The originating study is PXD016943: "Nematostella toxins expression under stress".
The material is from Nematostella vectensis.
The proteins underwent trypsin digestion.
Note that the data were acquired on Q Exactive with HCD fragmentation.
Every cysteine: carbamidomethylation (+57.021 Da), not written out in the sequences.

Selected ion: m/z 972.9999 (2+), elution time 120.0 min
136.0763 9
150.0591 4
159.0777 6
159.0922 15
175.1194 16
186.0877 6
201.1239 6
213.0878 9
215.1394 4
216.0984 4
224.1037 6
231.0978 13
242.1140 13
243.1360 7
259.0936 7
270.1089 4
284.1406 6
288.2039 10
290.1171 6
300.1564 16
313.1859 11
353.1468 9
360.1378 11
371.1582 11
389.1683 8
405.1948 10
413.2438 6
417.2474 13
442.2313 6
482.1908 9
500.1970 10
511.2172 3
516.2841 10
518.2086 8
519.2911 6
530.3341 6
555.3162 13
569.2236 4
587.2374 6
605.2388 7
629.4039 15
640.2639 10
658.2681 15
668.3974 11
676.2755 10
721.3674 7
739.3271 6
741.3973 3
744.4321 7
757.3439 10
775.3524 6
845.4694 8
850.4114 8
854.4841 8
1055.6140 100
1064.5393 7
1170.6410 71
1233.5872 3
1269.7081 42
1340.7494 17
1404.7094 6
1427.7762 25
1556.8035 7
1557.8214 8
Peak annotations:
m/z 1055.6140: y9
m/z 1170.6410: y10
m/z 1269.7081: y11
m/z 1427.7762: y13
m/z 1340.7494: y12
m/z 175.1194: y1
m/z 629.4039: y5
m/z 658.2681: b7-H2O
m/z 417.2474: y3
m/z 242.1140: b3-H2O
m/z 231.0978: int. TE
m/z 371.1582: b4-H2O
m/z 676.2755: b7
m/z 288.2039: y2
m/z 757.3439: b8-H2O
m/z 500.1970: b5-H2O
m/z 213.0878: int. DP
m/z 389.1683: b4
m/z 518.2086: b5
m/z 845.4694: y7
m/z 259.0936: int. EE
m/z 744.4321: y6
m/z 243.1360: int. IE
m/z 1556.8035: y14
m/z 605.2388: b6
m/z 775.3524: b8
m/z 159.0777: b2
m/z 587.2374: b6-H2O
m/z 530.3341: y4
m/z 215.1394: int. LT
Candidates:
  GTTEESAVDPLTDVIELR (confidence 0.99)
Modified residues: none
Elemental formula: C82H137N21O33
Calculated monoisotopic mass: 1943.9688 Da
Precursor mass error: +8.5 ppm
Explained intensity: 66%
Bonds covered: 14 of 17
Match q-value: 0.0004
Measured neutral mass: 1943.985 Da